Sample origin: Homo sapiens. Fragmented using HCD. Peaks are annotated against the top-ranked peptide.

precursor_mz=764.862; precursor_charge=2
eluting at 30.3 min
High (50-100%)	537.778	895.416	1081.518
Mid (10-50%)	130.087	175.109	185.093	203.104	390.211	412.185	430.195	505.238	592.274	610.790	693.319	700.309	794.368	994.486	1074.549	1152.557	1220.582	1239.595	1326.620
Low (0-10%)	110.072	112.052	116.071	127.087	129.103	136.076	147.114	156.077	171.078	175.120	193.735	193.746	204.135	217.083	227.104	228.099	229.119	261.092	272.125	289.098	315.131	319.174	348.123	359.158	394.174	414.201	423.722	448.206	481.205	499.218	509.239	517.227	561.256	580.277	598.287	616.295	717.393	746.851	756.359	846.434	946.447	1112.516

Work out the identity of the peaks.
175.120: y1
319.174: y3
390.211: y4
505.238: y5
592.274: y6
693.319: y7
794.368: y8
895.416: y9
994.486: y10
1081.518: y11
1152.557: y12
1239.595: y13
1326.620: y14
203.104: b2
448.206: b5
185.093: b2-18
272.125: b3-18
359.158: b4-18
430.195: b5-18
517.227: b6-18
616.295: b7-18
175.109: a2

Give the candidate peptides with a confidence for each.
* TTSSASVTTTSN[Deamidated]ASGR (prob. 99%)

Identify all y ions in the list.
y1, y3, y4, y5, y6, y7, y8, y9, y10, y11, y12, y13 and y14.

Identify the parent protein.
Keratin, type I cytoskeletal 13 (KRT13, P13646), residues 435 to 450.

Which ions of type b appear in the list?
b2 and b5.